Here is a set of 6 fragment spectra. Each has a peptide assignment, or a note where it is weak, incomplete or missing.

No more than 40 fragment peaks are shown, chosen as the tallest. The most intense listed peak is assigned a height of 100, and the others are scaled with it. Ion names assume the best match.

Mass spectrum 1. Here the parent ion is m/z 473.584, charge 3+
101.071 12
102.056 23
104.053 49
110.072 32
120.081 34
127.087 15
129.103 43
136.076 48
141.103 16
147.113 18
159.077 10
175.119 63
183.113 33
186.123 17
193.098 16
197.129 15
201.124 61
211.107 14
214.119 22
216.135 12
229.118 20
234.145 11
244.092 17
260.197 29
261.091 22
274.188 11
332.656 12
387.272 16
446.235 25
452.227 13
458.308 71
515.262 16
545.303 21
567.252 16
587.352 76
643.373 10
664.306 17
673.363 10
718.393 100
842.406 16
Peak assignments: nothing assigned
Sequence: no peptide assigned

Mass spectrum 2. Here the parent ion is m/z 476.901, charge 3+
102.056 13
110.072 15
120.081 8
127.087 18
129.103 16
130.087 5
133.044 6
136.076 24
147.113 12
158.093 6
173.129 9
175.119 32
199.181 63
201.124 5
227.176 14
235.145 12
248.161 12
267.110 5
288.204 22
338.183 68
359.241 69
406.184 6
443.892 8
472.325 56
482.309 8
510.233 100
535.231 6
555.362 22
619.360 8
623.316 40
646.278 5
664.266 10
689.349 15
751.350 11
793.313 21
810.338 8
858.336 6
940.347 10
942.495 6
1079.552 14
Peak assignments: y1 (175.119), y2 (288.204), y3 (359.241), y4 (472.325), y5 (619.360), b6 (810.338), y1-NH3 (158.093), y5-CH4SO (555.362), y8-CH4SO (942.495), y9-CH4SO (1079.552), b3-NH3 (406.184), b4-NH3 (535.231), b5-NH3 (664.266), b6-NH3 (793.313), b7-NH3 (940.347), Imm-E (102.056), Imm-H (110.072)
Sequence: K(carb)NHEEEM(ox)LALR (75%); alternatively (carb)-KNHEEEM(ox)LALR (10%)

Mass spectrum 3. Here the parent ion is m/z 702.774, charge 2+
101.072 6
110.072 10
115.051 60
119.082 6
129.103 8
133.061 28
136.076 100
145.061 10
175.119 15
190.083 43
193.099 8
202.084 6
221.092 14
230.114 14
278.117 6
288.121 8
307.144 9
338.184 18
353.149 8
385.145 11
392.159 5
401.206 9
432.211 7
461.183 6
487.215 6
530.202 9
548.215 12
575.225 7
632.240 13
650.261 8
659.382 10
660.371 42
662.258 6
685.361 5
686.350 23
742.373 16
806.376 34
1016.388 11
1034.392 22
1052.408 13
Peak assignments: y2 (133.061), y3 (190.083), y4 (353.149), b2 (115.051), b3 (202.084), b15 (1052.408), y9-H2O (650.261), b6-H2O (385.145), b7-H2O (548.215), b9-H2O (662.258), b15-H2O (1034.392), internal GS (145.061), internal YG-CO (193.099), internal YG (221.092), internal YGG (278.117), Imm-Y (136.076)
Sequence: GGSGGSYGGGGSGGGYGGG (90%)

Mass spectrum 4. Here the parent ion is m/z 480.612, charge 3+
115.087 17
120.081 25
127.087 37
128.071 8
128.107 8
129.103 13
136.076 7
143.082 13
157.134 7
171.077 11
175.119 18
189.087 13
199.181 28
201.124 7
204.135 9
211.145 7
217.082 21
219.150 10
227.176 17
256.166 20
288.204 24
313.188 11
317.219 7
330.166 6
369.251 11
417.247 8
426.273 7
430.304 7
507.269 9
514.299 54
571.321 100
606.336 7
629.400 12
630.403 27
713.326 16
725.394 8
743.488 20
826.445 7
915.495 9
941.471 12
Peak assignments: y1 (175.119), y2 (288.204), y3 (417.247), y4 (514.299), y5 (571.321), b2 (143.082), b3 (256.166), b4 (369.251), y6-NH3 (725.394), y7-NH3 (826.445), y8-NH3 (941.471), a2 (115.087), internal DT-CO (189.087), internal IL-CO (199.181), internal DT (217.082), internal IL (227.176), internal LDT (330.166)
Sequence: AAILLDTK(carb)GPEIR (90%)

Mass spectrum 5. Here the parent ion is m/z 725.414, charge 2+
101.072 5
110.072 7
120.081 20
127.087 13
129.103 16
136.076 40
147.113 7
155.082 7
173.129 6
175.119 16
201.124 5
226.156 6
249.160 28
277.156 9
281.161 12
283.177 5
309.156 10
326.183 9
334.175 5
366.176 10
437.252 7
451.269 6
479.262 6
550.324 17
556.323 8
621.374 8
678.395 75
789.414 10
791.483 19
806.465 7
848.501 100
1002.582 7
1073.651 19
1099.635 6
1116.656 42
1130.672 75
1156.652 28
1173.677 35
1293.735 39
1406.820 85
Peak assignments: y1 (175.119), y3 (437.252), y5 (621.374), y6 (678.395), y7 (791.483), y8 (848.501), y10 (1116.656), y11 (1173.677), b2 (277.156), b3 (334.175), y9-NH3 (1002.582), y10-NH3 (1099.635), y11-NH3 (1156.652), a2 (249.160), internal GP-CO (127.087), internal GP (155.082), internal GPK(carb) (326.183), Imm-Y (136.076)
Sequence: IYGPK(carb)GIGALYVR (90%)

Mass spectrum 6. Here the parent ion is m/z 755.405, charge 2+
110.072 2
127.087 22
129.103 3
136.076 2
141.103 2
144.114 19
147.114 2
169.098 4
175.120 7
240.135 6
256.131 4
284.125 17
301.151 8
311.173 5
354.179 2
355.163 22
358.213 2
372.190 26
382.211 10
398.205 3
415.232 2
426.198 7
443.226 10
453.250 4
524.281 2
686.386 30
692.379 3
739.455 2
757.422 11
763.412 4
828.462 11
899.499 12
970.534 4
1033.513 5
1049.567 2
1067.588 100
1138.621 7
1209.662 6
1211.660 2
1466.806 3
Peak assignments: y1 (147.114), y8 (686.386), y9 (757.422), y10 (828.462), y11 (899.499), y12 (970.534), y13 (1067.588), y14 (1138.621), y15 (1209.662), b2 (301.151), b3 (372.190), b4 (443.226), y1-H2O (129.103), y4-H2O (358.213), y13-H2O (1049.567), b2-NH3 (284.125), b3-H2O (354.179), b3-NH3 (355.163), b4-NH3 (426.198), a1 (144.114), a4 (415.232), internal AP-CO (141.103), internal AP (169.098), internal AAP (240.135), internal AAPA (311.173), internal PAAAA (382.211)
Sequence: K(carb)EAAPAAAAPAAAASAK (90%)

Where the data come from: Species: Enterobacter cloacae. The digest was prepared with trypsin. MS instrument: Q Exactive Plus. Fragment m/z values are singly charged equivalents where a charge could be assigned, and as recorded otherwise.